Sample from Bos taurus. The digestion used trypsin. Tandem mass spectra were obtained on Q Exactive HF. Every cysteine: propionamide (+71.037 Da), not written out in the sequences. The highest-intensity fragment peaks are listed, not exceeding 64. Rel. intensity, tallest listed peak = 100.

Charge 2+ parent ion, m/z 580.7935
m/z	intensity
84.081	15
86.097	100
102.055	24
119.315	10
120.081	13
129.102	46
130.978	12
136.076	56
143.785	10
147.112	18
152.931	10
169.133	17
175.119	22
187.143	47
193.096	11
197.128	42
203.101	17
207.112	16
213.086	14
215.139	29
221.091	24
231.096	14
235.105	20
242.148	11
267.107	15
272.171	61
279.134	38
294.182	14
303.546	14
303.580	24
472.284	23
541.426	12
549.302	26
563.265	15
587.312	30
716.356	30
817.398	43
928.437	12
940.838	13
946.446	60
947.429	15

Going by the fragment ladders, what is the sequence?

Precursor (2+) at m/z 580.7935: neutral mass 1159.572 Da.

The y-ion series, read from the C-terminus, with a start of 19.018 (water plus a proton):
y1 175.119: +156.101 = R
y2 272.171: +97.052 = P
y4 472.284: +200.113 = tentatively L/I + S, or T + V, order unknown
y5 587.312: +115.028 = D
y6 716.356: +129.044 = E
y7 817.398: +101.042 = T
y8 946.446: +129.048 = E
Interval from the last y ion to the full peptide (MH+): 214.13 = tentatively L/I + T, order unknown

Result: {214.13}ETED{200.113}PR, incomplete where a mass is shown.

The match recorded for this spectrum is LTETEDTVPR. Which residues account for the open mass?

The gap of 214.13 is LT, calculated 214.132.
The gap of 200.113 is TV, calculated 200.116.
Its calculated mass is 1159.572 Da, and the precursor gives 1159.572.

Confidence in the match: 99%
Ion assignments: imm. L/I 86.10, y2 272.17, y8 946.45, a2 187.14, y7 817.40, b2-H2O 197.13, y5 587.31, y6 716.36, b2 215.14, imm. E 102.06, y4 472.28, y1 175.12, TE-CO internal 203.10, TE-H2O internal 213.09, TE internal 231.10, y8-H2O 928.44